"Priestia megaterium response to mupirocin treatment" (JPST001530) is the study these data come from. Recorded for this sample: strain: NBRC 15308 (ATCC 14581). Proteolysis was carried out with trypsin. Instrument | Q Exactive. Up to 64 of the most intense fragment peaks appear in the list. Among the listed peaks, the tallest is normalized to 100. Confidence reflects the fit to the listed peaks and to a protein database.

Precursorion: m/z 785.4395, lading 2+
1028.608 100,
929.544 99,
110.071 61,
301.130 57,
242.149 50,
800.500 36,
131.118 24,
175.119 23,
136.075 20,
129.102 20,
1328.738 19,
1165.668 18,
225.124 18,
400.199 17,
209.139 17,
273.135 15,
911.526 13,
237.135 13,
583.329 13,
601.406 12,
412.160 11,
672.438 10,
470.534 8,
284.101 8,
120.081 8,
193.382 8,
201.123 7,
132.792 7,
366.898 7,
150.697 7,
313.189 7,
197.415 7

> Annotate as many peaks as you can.
y1 +R = 175.119, y5 = 601.406, y6 +A = 672.438, y7 +Q = 800.500, y8 +E = 929.544, y9 +V = 1028.608, y10 +H = 1165.668, y10^2+ = 583.329, y11 +Y = 1328.738, b2 +LQ = 242.149, y8-18 = 911.526, b2-17 = 225.124, int. LS = 201.123, int. HV-28 = 209.139, int. HV = 237.135, int. YH-28 = 273.135, int. YH = 301.130, int. QAL = 313.189, int. YHV = 400.199, imm. H = 110.071, imm. Y = 136.075

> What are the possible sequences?
1. LQYHVEQALLSLR (0.99)